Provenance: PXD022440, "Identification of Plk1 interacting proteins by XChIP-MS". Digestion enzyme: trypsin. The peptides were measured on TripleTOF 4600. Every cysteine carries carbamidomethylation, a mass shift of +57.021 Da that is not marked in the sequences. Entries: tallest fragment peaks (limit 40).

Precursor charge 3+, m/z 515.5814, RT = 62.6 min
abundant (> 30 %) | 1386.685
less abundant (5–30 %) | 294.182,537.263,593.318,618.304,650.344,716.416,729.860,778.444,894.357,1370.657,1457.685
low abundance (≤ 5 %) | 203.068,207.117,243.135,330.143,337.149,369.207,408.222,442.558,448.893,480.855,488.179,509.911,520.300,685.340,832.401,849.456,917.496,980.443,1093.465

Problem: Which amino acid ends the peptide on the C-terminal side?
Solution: K (lysine).

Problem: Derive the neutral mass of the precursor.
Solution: 1543.722 Da, where the mass equals 3 times (m/z − 1.00728).

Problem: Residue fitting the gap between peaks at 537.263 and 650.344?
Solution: The gap equals 113.081 and corresponds to leucine or isoleucine (L/I), which has a residue mass of 113.084.

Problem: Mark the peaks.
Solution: 294.18 is y2, 408.22 is y3, 537.26 is y4, 650.34 is y5, 778.44 is y6, 1457.69 is y12

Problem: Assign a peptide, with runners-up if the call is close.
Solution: SASDYQDKLENFK [very high]

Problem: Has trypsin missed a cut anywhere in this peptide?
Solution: Missed after K8; count 1.

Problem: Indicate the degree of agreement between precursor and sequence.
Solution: The calculated m/z comes out at 515.5791, for an error of +4.5 ppm.

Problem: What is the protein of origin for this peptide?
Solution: Protein disulfide-isomerase (P4hb, Q7ZTJ5), residues 275 to 287; it is shared, with other genes numbering 1.

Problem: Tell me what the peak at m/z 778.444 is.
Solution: m/z 778.444 = y6; the last 6 residues (KLENFK), charge 1+.